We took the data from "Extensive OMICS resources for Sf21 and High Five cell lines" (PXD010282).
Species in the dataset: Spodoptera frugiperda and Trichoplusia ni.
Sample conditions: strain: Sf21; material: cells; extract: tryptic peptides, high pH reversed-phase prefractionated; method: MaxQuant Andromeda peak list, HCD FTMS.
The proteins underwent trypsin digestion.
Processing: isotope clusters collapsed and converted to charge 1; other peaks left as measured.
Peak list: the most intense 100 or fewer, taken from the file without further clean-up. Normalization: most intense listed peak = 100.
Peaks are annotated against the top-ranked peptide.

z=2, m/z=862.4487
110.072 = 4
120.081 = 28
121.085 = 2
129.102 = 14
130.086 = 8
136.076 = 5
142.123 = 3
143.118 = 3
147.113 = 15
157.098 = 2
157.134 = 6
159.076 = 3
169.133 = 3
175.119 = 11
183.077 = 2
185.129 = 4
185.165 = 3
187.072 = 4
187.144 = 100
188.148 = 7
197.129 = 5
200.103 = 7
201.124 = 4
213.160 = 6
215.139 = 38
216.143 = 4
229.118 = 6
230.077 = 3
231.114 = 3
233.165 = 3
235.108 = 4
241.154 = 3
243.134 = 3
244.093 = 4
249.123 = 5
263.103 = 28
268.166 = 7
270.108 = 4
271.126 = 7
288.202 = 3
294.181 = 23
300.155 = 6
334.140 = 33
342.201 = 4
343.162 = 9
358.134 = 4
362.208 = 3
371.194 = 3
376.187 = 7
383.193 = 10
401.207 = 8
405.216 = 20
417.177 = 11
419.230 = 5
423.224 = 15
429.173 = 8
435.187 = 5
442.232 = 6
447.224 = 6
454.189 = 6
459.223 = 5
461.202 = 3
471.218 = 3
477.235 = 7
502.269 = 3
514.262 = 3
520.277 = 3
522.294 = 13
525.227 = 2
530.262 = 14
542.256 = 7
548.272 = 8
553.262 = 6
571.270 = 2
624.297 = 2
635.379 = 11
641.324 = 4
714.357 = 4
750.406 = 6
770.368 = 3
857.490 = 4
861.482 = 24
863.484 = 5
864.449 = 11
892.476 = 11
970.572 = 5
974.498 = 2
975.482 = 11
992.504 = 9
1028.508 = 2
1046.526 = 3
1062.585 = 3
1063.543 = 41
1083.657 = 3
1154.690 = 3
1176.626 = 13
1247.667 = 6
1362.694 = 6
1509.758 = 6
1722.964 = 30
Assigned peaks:
mz,ion
147.113,y1 +K
294.181,y2 +F
423.224,y3 +E
522.294,y4 +V
635.379,y5 +L
750.406,y6 +D
864.449,y7 +N
992.504,y8 +Q
1063.543,y9 +A
1176.626,y10 +I
1247.667,y11 +A
1362.694,y12 +D
1509.758,y13 +F
215.139,b2 +TI
362.208,b3 +F
477.235,b4 +D
548.272,b5 +A
974.498,b9
129.102,y1-18
130.086,y1-17
405.216,y3-18
975.482,y8-17
1046.526,y9-17
197.129,b2-18
459.223,b4-18
530.262,b5-18
187.144,a2
520.277,a5
157.134,AI-28 internal
159.076,DA-28 internal
185.129,AI internal
185.165,LV-28 internal
187.072,DA internal
200.103,AQ internal
201.124,DL-28 internal
213.160,LV internal
229.118,DL internal
230.077,ND internal
235.108,FD-28 internal
263.103,FD internal
300.155,DAI internal
334.140,FDA internal
342.201,LVE internal
343.162,NDL internal
358.134,QND internal
371.194,DAIA internal
376.187,IFD internal
429.173,AQND internal
442.232,NDLV internal
447.224,IFDA internal
471.218,QNDL internal
120.081,Imm-F
121.085,Imm-F 13C
188.148,a2 13C
216.143,b2 13C
Proposed peptide: TIFDAIAQNDLVEFK
Assignment confidence: near certain
Formula: C79H122N18O25
Calculated mass: 1722.8829 Da
Share of listed intensity explained: 71%
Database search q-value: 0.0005
Observed mass: 1722.883 Da